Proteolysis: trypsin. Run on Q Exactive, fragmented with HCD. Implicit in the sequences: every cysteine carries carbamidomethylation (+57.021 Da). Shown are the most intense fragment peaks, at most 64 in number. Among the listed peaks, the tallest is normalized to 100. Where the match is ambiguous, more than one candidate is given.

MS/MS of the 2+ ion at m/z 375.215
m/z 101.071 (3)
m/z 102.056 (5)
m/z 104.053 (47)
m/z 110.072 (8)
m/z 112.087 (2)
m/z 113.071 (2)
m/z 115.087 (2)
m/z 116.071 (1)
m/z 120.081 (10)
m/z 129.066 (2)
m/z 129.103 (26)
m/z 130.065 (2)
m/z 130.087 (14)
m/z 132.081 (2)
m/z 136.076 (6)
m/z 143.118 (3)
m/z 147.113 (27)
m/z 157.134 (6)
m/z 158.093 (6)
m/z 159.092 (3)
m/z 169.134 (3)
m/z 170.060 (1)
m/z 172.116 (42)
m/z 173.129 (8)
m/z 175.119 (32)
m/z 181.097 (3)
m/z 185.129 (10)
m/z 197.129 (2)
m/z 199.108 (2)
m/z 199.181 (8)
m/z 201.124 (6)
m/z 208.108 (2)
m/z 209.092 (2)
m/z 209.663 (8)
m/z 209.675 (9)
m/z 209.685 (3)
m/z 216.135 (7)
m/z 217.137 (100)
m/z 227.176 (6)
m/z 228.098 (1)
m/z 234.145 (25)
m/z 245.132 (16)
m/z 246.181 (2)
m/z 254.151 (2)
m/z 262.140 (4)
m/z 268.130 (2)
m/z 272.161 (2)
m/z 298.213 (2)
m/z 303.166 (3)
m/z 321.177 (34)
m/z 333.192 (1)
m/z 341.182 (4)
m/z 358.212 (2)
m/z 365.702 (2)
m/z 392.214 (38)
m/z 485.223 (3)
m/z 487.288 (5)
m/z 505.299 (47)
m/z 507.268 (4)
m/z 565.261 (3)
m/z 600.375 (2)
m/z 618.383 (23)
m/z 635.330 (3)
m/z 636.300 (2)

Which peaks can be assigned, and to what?
147.113 (y1 +K); 234.145 (y2 +S); 321.177 (y3 +S); 392.214 (y4 +A); 505.299 (y5 +I); 618.383 (y6 +L); 245.132 (b2 +ML); 129.103 (y1-H2O); 130.087 (y1-NH3); 216.135 (y2-H2O); 303.166 (y3-H2O); 487.288 (y5-H2O); 600.375 (y6-H2O); 217.137 (a2); 157.134 (int. IA-CO); 185.129 (int. IA); 199.181 (int. LI-CO); 227.176 (int. LI); 254.151 (int. IAS-H2O); 272.161 (int. IAS); 298.213 (int. LIA); 104.053 (imm. M)

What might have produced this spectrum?
MLIASSK (0.99)

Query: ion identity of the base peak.
The peak at m/z 217.137 is the ion a2, which here means the first 2 residues (ML), charge 1+, minus CO.

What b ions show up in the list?
b2.

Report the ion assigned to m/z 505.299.
The ion y5 gives the peak at m/z 505.299; it corresponds to the last 5 residues (IASSK), charge 1+.

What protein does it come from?
ADF-H domain-containing protein (A0A1I8J914), residues 107 to 113; it is shared, with other genes numbering 8.